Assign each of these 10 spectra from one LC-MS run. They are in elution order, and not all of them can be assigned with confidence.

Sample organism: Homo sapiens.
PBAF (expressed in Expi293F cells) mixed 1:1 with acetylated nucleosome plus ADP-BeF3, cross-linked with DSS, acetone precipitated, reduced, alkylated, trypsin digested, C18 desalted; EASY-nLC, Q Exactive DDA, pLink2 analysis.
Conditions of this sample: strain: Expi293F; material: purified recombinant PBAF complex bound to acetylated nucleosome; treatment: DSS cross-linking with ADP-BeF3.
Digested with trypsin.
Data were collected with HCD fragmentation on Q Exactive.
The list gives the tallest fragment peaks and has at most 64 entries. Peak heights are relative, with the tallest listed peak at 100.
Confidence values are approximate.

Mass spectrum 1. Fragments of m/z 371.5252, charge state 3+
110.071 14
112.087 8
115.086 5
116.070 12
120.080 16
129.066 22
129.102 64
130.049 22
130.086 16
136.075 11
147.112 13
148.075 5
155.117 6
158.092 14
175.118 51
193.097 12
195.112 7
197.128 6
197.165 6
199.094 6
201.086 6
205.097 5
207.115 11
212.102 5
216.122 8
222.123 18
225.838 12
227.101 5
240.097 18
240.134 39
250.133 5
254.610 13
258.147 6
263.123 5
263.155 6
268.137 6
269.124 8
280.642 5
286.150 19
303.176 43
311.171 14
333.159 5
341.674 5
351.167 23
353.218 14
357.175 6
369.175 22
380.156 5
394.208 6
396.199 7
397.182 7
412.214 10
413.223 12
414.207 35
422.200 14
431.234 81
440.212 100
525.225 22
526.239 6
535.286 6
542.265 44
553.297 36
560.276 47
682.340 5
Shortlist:
* E[-18.0106]KEALEQQR	about even
* EKE[-18.0106]ALEQQR	about even
Positional isomers that this scan does not fully resolve.
Interpreted peaks (top candidate): 112.087: immonium R-NH3, 158.092: y1-NH3, 175.118: y1, 201.086: EA internal, 216.122: y3++, 222.123: b2-H2O, 240.134: b2, 280.642: y4++, 286.150: y2-NH3, 303.176: y2, 333.159: b6-NH3++, 341.674: b6++, 351.167: b3-H2O, 369.175: b3, 413.223: y3-H2O, 414.207: y3-NH3, 422.200: b4-H2O, 431.234: y3, 440.212: b4, 535.286: b5-H2O, 542.265: y4-H2O, 553.297: b5, 560.276: y4, 682.340: b6

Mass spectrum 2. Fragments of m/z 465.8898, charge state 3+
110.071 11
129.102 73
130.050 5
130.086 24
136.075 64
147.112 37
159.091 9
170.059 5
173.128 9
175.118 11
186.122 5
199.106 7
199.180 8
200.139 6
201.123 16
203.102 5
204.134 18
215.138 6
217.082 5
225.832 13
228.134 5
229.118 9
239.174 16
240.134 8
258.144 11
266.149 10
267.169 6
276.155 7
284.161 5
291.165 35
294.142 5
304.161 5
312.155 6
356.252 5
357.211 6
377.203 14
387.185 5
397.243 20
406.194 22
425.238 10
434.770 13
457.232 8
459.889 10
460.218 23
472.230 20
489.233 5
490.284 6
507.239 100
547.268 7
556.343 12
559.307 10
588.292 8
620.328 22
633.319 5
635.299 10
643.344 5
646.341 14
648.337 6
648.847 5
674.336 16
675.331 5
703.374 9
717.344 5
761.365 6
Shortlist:
* KEVDYSDS[-18.0106]LTEK	more likely than not
* KEVDYSD[-18.0106]SLTEK	less likely
Positional isomers that this scan does not fully resolve.
Interpreted peaks (top candidate): 129.102: y1-H2O, 130.086: y1-NH3, 136.075: immonium Y, 147.112: y1, 240.134: b2-H2O, 258.144: b2, 266.149: S[-18.0106]LT-H2O internal, 276.155: y2, 284.161: S[-18.0106]LT internal, 357.211: b3, 377.203: y3, 459.889: p-H2O+++, 460.218: p-NH3+++, 490.284: y4, 559.307: y5, 635.299: b5, 674.336: y6, 761.365: y7

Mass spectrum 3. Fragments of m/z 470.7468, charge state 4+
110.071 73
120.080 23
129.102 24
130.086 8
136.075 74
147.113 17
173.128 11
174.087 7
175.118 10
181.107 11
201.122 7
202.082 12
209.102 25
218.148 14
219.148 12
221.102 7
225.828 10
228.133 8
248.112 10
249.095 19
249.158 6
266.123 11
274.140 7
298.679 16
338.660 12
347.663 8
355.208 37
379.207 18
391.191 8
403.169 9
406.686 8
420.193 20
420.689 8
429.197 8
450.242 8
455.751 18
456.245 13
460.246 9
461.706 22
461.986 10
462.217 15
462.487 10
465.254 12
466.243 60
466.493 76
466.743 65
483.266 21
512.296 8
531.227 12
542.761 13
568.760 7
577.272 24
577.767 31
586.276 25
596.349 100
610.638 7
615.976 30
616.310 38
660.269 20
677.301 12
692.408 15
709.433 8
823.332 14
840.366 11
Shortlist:
* [+43.0058]-QKHQEYLNSILQHAK	highly likely
Interpreted peaks: 110.071: immonium H, 129.102: y1-H2O, 130.086: y1-NH3, 136.075: immonium Y, 147.113: y1, 174.087: NS-CO internal, 181.107: HA-CO internal, 201.122: y2-NH3, 202.082: NS internal, 209.102: HA internal, 218.148: y2, 228.133: LN internal, 266.123: HQ internal, 274.140: b4-H2O++, 298.679: y5++, 338.660: b5-H2O++, 347.663: b5++, 355.208: y3, 379.207: LQH internal, 391.191: b9+++, 420.193: b3-NH3, 420.689: b6-NH3++, 429.197: b6++, 450.242: LQHA internal, 455.751: y8++, 465.254: y4-H2O, 466.243: p-H2O++++, 466.493: p-NH3++++, 466.743: p-NH3++++ isotope, 483.266: y4, 512.296: y9++, 542.761: b8++, 577.272: b9-H2O++, 577.767: b9-NH3++, 586.276: b9++, 596.349: y5, 677.301: b5-NH3, 692.408: y6-NH3, 709.433: y6, 840.366: b6-NH3

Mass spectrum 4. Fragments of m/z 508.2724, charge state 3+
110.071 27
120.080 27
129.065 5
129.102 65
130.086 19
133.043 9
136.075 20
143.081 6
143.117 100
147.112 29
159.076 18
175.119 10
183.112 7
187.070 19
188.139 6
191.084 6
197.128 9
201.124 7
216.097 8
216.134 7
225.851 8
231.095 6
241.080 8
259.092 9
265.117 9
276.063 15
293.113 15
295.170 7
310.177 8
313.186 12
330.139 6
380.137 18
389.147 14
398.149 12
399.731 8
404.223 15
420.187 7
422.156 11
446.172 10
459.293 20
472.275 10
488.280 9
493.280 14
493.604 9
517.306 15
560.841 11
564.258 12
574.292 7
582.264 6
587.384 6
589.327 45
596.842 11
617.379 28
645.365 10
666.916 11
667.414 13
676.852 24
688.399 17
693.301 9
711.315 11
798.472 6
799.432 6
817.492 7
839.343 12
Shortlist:
* [+57.0215]-LC[+57.0215]DLFMVKPSKK	highly likely
Interpreted peaks: 120.080: immonium F, 129.102: y1-H2O, 130.086: y1-NH3, 133.043: immonium C(cam), 143.117: a1, 147.112: y1, 313.186: KPS internal, 389.147: C[+57.0215]DL internal, 446.172: b3, 459.293: y4, 587.384: y5, 596.842: y10++, 676.852: y11++, 817.492: y7

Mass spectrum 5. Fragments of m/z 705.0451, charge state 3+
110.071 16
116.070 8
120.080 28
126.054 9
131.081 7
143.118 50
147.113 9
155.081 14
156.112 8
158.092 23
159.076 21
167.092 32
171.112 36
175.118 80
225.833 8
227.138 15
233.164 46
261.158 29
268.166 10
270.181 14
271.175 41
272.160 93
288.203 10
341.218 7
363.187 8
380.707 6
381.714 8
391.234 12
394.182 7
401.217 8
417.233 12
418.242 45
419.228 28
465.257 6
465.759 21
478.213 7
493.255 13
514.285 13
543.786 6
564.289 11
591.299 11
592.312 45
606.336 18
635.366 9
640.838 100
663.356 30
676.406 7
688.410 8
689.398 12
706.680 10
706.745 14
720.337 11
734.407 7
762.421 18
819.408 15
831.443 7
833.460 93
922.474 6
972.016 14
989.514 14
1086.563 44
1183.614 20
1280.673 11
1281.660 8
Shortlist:
* AVVAQH[+57.0215]VAPPPGIVEIDSEK	more likely than not
Interpreted peaks: 110.071: immonium H, 143.118: a2, 147.113: y1, 155.081: PG internal, 171.112: b2, 268.166: VAP internal, 270.181: b3, 341.218: b4, 363.187: y3, 381.714: b7++, 394.182: AQH[+57.0215] internal, 417.233: b8++, 465.759: b9++, 478.213: y4, 514.285: b10++, 543.786: y10++, 591.299: y5, 592.312: y11++, 640.838: y12++, 663.356: b6, 720.337: y6, 762.421: b7, 819.408: y7, 833.460: b8, 922.474: y17++, 972.016: y18++, 989.514: y9, 1086.563: y10, 1183.614: y11, 1280.673: y12

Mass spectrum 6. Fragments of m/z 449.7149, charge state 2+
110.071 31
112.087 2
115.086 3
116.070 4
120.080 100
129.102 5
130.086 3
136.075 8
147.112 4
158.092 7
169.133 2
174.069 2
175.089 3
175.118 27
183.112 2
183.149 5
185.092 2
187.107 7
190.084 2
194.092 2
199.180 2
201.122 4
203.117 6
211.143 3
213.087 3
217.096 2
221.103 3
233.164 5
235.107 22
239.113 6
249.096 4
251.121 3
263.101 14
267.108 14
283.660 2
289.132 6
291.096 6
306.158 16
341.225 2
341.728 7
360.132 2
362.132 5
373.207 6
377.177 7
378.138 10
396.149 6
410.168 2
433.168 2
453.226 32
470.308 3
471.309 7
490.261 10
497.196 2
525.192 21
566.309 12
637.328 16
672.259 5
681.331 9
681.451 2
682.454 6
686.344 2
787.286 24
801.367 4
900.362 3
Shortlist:
* PDGQQPEK	about even
Interpreted peaks: 129.102: y1-H2O, 130.086: y1-NH3, 147.112: y1, 185.092: a2, 213.087: b2, 306.158: y5-H2O++, 373.207: y3, 686.344: y6, 801.367: y7

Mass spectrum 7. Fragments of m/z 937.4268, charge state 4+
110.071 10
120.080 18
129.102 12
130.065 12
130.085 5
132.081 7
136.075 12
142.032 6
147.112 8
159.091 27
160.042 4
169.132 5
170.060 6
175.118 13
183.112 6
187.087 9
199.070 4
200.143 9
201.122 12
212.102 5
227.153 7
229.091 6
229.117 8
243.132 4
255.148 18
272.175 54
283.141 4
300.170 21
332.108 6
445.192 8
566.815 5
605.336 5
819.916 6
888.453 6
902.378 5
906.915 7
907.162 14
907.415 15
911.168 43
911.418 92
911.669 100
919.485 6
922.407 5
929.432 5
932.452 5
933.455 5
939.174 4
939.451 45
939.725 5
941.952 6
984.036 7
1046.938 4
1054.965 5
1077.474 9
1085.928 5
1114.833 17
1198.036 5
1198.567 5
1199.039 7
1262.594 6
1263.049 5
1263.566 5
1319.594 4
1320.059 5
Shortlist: not identified

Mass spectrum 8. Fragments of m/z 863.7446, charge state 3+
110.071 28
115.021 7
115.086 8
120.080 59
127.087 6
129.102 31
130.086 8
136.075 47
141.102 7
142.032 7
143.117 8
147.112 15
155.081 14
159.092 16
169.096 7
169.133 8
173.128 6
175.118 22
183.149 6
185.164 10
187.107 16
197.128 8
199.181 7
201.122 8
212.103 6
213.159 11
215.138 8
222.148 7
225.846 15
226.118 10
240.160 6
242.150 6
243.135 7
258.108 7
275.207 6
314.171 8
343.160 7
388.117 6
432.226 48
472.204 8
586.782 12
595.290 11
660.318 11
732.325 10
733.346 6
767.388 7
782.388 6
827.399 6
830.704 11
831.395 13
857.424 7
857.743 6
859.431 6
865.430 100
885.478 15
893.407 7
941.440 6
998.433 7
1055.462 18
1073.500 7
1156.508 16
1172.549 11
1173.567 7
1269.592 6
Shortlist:
* DIQEMLVQN[+0.9840]VFLTGGNTMYPGMK at M+2	about even
* DIQEMLVQ[+0.9840]NVFLTGGNTMYPGMK at M+2	less likely
* DIQ[+0.9840]EMLVQNVFLTGGNTMYPGMK at M+2	less likely
Interpreted peaks (top candidate): 120.080: immonium F, 129.102: y1-H2O, 130.086: y1-NH3, 136.075: immonium Y, 147.112: y1, 201.122: a2, 343.160: VQN[+0.9840] internal, 432.226: y4, 595.290: y5, 998.433: y9, 1055.462: y10, 1156.508: y11, 1269.592: y12

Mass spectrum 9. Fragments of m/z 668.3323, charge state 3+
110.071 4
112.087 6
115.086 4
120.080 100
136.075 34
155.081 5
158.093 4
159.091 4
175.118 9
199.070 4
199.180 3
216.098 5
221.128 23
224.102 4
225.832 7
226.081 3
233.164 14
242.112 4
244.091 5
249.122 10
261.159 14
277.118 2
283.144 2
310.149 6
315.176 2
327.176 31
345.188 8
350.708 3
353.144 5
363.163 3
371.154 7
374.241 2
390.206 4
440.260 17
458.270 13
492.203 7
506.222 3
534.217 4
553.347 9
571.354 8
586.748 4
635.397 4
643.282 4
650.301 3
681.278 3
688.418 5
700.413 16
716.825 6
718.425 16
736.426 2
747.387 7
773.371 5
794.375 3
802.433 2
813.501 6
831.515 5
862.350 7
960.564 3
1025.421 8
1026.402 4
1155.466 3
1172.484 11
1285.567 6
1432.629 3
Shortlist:
* TFNEPGSEYFIFLLST[-18.0106]R	about even
* TFNEPGSEYFIFLLS[-18.0106]TR	about even
Positional isomers that this scan does not fully resolve.
Interpreted peaks (top candidate): 112.087: immonium R-NH3, 120.080: immonium F, 136.075: immonium Y, 155.081: PG internal, 158.093: y1-NH3, 175.118: y1, 216.098: NE-CO internal, 221.128: a2, 224.102: PGS-H2O internal, 226.081: NE-H2O internal, 233.164: FI-CO internal, 242.112: PGS internal, 244.091: NE internal, 249.122: b2, 261.159: FI internal, 327.176: y3-H2O, 345.188: y3, 350.708: y6-H2O++, 363.163: b3, 371.154: EPGS internal, 374.241: IFL internal, 440.260: y4-H2O, 458.270: y4, 492.203: b4, 534.217: PGSEY internal, 553.347: y5-H2O, 571.354: y5, 700.413: y6-H2O, 718.425: y6, 747.387: y13-H2O++, 813.501: y7-H2O, 831.515: y7, 862.350: b8, 960.564: y8-H2O, 1025.421: b9, 1155.466: b10-NH3, 1172.484: b10, 1285.567: b11, 1432.629: b12

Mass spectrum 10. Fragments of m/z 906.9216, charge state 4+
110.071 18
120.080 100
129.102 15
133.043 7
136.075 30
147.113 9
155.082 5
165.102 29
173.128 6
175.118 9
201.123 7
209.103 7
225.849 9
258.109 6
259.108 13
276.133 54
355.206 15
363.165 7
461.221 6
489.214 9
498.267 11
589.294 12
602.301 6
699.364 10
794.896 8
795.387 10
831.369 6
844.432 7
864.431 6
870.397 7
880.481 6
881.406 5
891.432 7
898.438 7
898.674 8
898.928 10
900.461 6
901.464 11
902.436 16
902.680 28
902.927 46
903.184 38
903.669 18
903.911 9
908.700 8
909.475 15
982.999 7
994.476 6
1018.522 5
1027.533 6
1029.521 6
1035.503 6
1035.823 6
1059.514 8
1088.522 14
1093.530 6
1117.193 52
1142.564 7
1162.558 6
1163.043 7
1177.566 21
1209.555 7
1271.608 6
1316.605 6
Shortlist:
* FQSSAVM[+15.9949]ALQEAC[+57.0215]EAYLVGLFEDTNLC[+57.0215]AIHAK, carrying a sodium ion in place of a proton (+21.982 Da) at an undetermined site	about even
Interpreted peaks: 110.071: immonium H, 120.080: immonium F, 129.102: y1-H2O, 133.043: immonium C(cam), 136.075: immonium Y, 147.113: y1, 201.123: y2-NH3, 209.103: HA internal, 259.108: b2-NH3, 276.133: b2, 355.206: y3, 363.165: b3, 489.214: TNLC[+57.0215] internal, 602.301: b6-H2O, 699.364: y6, 794.896: y14++, 844.432: y15++, 902.436: p-H2O++++, 902.680: p-NH3++++, 902.927: p-NH3++++ isotope, 903.184: p-NH3++++ 2nd isotope, 909.475: y8-NH3, 1027.533: y9, 1035.503: y27+++, 1117.193: y30+++, 1142.564: y10, 1162.558: y20++, 1271.608: y11